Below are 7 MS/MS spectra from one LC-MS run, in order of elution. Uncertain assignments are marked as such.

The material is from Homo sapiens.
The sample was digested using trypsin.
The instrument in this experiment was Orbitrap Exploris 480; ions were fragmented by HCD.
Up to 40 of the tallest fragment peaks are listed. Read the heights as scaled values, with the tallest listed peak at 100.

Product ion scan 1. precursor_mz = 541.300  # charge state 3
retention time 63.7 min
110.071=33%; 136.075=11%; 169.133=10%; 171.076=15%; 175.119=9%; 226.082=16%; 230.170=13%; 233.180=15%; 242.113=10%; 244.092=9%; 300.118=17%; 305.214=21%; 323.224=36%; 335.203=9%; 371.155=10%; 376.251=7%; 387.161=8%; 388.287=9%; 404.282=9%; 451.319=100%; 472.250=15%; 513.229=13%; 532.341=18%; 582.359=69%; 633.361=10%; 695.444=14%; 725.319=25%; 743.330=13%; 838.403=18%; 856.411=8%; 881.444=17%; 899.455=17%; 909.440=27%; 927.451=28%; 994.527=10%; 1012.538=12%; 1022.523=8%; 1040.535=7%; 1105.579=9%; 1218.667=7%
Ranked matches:
* ENLDRDIALMK(+304.21) 0.99
Formula: C63[13C]7H121N17[15N]2O22S; Cleavages seen: 7 of 10; Precursor neutral mass: 1620.878 Da
Peak annotations:
451.32  y1 +K(+304.21)
582.36  y2 +M
695.44  y3 +L
633.36  y8++
244.09  b2 +EN
743.33  b6
856.41  b7 +I
927.45  b8 +A
1040.54  b9 +L
226.08  b2-H2O
725.32  b6-H2O
838.40  b7-H2O
909.44  b8-H2O
1022.52  b9-H2O
899.46  a8
1012.54  a9
387.16  int(DRD)
305.21  whole tag

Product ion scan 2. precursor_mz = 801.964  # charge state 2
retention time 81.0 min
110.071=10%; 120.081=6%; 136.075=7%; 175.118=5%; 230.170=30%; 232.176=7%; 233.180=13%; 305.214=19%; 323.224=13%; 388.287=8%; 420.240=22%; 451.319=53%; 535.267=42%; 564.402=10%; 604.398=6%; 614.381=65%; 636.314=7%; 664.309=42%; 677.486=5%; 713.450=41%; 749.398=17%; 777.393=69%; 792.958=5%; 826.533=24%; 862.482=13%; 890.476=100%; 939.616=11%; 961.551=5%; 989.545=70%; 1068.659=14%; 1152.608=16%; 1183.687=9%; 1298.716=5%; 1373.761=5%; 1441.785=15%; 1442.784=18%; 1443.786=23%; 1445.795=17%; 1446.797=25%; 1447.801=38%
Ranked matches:
* (+304.21)-DN(+0.98)ELLVYK(+304.21) 0.99
Formula: C61[13C]14H121N11[15N]4O22; Cleavages seen: 7 of 7; Precursor neutral mass: 1601.913 Da
Peak annotations:
451.32  y1 +K(+304.21)
614.38  y2 +Y
713.45  y3 +V
826.53  y4 +L
939.62  y5 +L
1068.66  y6 +E
1183.69  y7 +N(+0.98)
420.24  b1 +(+304.21)-D
535.27  b2 +N(+0.98)
664.31  b3 +E
777.39  b4 +L
890.48  b5 +L
989.55  b6 +V
1152.61  b7 +Y
636.31  a3
749.40  a4
862.48  a5
961.55  a6
792.96  precursor-H2O++
136.08  imm Y
305.21  whole tag

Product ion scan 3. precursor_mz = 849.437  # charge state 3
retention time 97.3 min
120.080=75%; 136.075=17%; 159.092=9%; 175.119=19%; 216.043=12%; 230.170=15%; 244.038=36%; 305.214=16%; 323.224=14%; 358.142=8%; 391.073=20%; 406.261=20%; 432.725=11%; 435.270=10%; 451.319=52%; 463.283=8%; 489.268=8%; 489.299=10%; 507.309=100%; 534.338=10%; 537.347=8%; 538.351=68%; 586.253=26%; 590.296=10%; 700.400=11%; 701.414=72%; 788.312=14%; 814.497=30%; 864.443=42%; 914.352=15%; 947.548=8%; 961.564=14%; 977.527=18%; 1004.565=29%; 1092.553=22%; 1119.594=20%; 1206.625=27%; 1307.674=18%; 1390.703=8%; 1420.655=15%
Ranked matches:
* (+304.21)-TTPPM(+31.99)LDSDGSFFLYSK(+304.21) 0.85
* none of these 0.15
Formula: C103[13C]14H178N20[15N]4O36S; Cleavages seen: 10 of 16; Precursor neutral mass: 2545.289 Da
Peak annotations:
451.32  y1 +K(+304.21)
538.35  y2 +S
814.50  y4 +LY
961.56  y5 +F
406.26  b1 +(+304.21)-T
507.31  b2 +T
701.41  b4 +PP
864.44  b5 +M(+31.99)
977.53  b6 +L
1092.55  b7 +D
489.30  b2-H2O
1420.66  b11-H2O
358.14  int(PPM(+31.99))
586.25  int(PPM(+31.99)LD)
120.08  imm F
136.08  imm Y
305.21  whole tag

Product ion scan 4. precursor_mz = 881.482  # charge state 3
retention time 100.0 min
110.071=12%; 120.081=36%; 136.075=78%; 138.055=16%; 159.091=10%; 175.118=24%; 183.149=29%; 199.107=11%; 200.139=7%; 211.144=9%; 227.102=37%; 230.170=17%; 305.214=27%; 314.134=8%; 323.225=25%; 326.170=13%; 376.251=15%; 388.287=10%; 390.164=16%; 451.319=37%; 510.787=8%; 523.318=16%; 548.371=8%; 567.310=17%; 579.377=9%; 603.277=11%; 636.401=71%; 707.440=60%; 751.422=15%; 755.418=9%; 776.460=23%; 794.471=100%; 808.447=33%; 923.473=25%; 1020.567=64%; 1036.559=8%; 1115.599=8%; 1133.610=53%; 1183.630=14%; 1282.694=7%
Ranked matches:
* (+304.21)-AFLASPEYVNLPIN(+0.98)GN(+0.98)GK(+304.21)Q 0.90
* (+304.21)-AFLASPEYVNLPIN(+0.98)GNGK(+304.21)Q(+0.98) 0.10
Formula: C108[13C]14H190N24[15N]4O36; Cleavages seen: 14 of 18; Precursor neutral mass: 2641.424 Da
Peak annotations for the leading candidate:
579.38  y2 +K(+304.21)Q
751.42  y4 +N(+0.98)G
808.45  y5 +G
923.47  y6 +N(+0.98)
1036.56  y7 +I
1133.61  y8 +P
567.31  y8++
376.25  b1 +(+304.21)-A
523.32  b2 +F
636.40  b3 +L
707.44  b4 +A
794.47  b5 +S
1020.57  b7 +PE
1183.63  b8 +Y
1282.69  b9 +V
776.46  b5-H2O
183.15  int(LP-CO)
199.11  int(PE-CO)
211.14  int(LP)
227.10  int(PE)
314.13  int(SPE)
326.17  int(PIN(+0.98))
390.16  int(PEY)
603.28  int(PEYVN)
120.08  imm F
136.08  imm Y
305.21  whole tag

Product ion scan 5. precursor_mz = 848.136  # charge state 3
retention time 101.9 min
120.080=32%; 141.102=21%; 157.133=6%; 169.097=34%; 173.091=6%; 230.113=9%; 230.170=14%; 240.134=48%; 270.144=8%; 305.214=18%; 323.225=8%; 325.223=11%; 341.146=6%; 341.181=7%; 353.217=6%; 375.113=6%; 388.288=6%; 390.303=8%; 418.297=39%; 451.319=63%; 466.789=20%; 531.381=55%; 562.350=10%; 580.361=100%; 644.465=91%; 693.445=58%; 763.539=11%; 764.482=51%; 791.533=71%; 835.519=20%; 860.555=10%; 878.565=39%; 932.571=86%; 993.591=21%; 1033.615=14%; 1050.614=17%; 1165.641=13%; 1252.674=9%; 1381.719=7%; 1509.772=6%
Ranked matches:
* (+304.21)-LLLFSDGN(+0.98)SQ(+0.98)GATPAAIEK(+304.21) 0.50
* (+304.21)-LLLFSDGN(+0.98)SQGATPAAIEK(+304.21) picked at isotope +1 0.45
Precursor neutral mass: 2541.386 Da
Peak annotations for the leading candidate:
451.32  y1 +K(+304.21)
580.36  y2 +E
693.45  y3 +I
764.48  y4 +A
835.52  y5 +A
932.57  y6 +P
466.79  y6++
1033.62  y7 +T
418.30  b1 +(+304.21)-L
531.38  b2 +L
644.47  b3 +L
791.53  b4 +F
878.57  b5 +S
993.59  b6 +D
1050.61  b7 +G
1165.64  b8 +N(+0.98)
1252.67  b9 +S
1381.72  b10 +Q(+0.98)
1509.77  b12 +GA
562.35  y2-H2O
860.56  b5-H2O
390.30  a1
763.54  a4
141.10  int(PA-CO)
169.10  int(PA)
173.09  int(AT)
230.11  int(GAT)
240.13  int(PAA)
270.14  int(ATP)
341.18  int(ATPA)
353.22  int(PAAI)
375.11  int(SDGN(+0.98))
120.08  imm F
305.21  whole tag

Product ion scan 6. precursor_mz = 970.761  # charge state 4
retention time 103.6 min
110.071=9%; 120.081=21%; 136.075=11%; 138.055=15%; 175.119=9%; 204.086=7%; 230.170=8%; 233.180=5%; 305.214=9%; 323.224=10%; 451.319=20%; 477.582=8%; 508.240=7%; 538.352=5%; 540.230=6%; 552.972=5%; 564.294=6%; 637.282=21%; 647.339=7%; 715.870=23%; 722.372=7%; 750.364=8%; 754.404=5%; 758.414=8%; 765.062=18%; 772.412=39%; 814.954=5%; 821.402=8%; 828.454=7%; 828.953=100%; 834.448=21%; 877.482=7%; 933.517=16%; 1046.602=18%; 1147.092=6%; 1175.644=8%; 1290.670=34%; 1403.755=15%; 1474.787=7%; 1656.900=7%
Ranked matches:
* (+304.21)-SGN(+0.98)TFRPEVHLLPPPSEELALN(+0.98)ELVTLTC(+57.02)LAR 0.85
* none of these 0.15
Formula: C166[13C]7H280N42[15N]2O54S; Cleavages seen: 15 of 31; Precursor neutral mass: 3879.015 Da
Peak annotations:
175.12  y1 +R
834.45  y7
933.52  y8 +V
1046.60  y9 +L
1175.64  y10 +E
1290.67  y11 +N(+0.98)
1403.76  y12 +L
1474.79  y13 +A
564.29  b3 +(+304.21)-SGN(+0.98)
647.34  b9++
715.87  b10++ +H
477.58  b10+++
772.41  b11++ +L
1656.90  b12 +L
828.95  b12++
552.97  b12+++
877.48  b13++ +P
1147.09  b18++
765.06  b18+++
508.24  int(PPPSE)
540.23  int(PPSEE)
637.28  int(PPPSEE)
110.07  imm H
120.08  imm F
305.21  whole tag

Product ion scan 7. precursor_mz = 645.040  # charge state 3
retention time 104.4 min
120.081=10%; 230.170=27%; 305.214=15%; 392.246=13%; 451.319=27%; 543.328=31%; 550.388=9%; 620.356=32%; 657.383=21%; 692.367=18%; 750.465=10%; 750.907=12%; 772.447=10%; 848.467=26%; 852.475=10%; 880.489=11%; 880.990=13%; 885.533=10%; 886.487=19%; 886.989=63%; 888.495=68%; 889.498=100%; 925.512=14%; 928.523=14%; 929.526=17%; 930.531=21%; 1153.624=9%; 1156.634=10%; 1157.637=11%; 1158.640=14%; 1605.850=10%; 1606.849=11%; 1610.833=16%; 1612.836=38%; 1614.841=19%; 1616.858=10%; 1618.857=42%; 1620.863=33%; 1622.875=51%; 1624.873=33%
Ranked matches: unidentified
Precursor neutral mass: 1932.098 Da